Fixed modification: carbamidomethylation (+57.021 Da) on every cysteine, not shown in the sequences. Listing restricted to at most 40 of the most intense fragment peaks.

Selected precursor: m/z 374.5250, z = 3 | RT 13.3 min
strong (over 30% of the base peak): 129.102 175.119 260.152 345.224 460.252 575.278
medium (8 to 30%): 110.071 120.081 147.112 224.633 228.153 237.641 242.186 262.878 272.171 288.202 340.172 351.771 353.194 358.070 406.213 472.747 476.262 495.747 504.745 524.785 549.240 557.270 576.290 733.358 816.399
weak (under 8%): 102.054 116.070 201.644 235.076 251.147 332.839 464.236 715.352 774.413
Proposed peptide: LKM(ox)SADDGIR
Estimated confidence: very likely, 85%
Modifications: oxidation on M3 | Chemical formula: C45H80N14O17S | Calculated monoisotopic mass: 1120.5547 Da | Error: -1.3 ppm | Intensity explained: 51% | Precursor neutral mass: 1120.553 Da
Fragment annotation: 345.224 = y3, 460.252 = y4, 575.278 = y5, 175.119 = y1, 288.202 = y2, 504.745 = y9(2+), 557.270 = y5-18, 353.194 = parent-64(3+), 472.747 = y9-64(2+), 242.186 = b2, 235.076 = internal M(ox)S

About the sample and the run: The sample analysed here came from Homo sapiens. The proteins were cleaved with trypsin. Fragmentation by HCD.